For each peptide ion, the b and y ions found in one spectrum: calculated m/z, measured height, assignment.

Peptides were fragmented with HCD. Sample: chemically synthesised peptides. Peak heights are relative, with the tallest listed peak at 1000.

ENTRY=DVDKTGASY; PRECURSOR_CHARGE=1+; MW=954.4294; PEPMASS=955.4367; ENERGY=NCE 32
mass/charge  Relative     label
215.103      360          b2
330.130      330          b3
458.225      350          b4
498.219      160          y5
559.272      1000         b5
616.294      440          b6
626.314      450          y6
687.331      410          b7
741.341      220          y7
774.363      160          b8

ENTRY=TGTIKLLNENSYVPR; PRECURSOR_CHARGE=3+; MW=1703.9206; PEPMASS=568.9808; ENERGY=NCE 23
mass/charge  Relative     label
159.076      320          b2
175.119      40           y1
260.124      190          b3
267.655      70           y4++
272.172      660          y2
311.171      100          y5++
364.239      20           b7++
368.193      150          y6++
371.240      660          y3
373.208      80           b4
421.261      70           b8++
432.714      70           y7++
485.782      240          b9++
489.736      110          y8++
501.303      40           b5
534.303      1000         y4
542.803      220          b10++
546.278      40           y9++
586.320      360          b11++
602.820      20           y10++
614.387      90           b6
621.336      700          y5
666.867      170          y11++
667.851      30           b12++
717.385      40           b13++
723.409      160          y12++
727.471      190          b7
735.378      340          y6
765.912      90           b14++
773.933      260          y13++
802.444      120          y14++
841.514      130          b8
864.421      60           y7
970.557      130          b9
978.464      20           y8
1084.600     30           b10
1171.632     20           b11

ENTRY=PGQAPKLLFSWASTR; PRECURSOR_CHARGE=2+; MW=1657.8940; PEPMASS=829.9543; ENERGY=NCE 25
mass/charge  Relative     label
155.081      20           b2
175.119      70           y1
283.140      420          b3
354.177      680          b4
363.199      40           y3
434.236      30           y4
451.230      30           b5
579.325      80           b6
604.843      30           y10++
620.315      60           y5
653.369      190          y11++
688.888      120          y12++
692.409      90           b7
707.347      140          y6
752.917      170          y13++
781.428      130          y14++
805.493      150          b8
854.416      230          y7
952.561      80           b9
967.500      270          y8
1039.594     30           b10
1080.584     170          y9
1208.679     40           y10
1225.673     30           b11
1296.710     30           b12
1305.731     1000         y11
1376.769     160          y12
1383.742     20           b13
1484.790     20           b14

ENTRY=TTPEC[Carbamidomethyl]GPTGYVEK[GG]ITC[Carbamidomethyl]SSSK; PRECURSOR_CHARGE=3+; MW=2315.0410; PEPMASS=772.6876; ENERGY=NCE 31
mass/charge  Relative     label
147.113      120          y1
203.103      290          b2
234.145      90           y2
321.177      90           y3
408.209      200          y4
512.758      190          y8++
568.240      320          y5
577.280      80           y9++
626.814      100          y10++
669.287      1000         y6
782.371      710          y7
787.380      70           y13++
835.906      150          y14++
864.417      220          y15++
944.432      420          y16++
1008.954     110          y17++
1024.509     350          y8
1057.480     640          y18++
1153.552     450          y9
1252.620     270          y10
1415.683     90           y11
1472.705     90           y12
1727.827     50           y15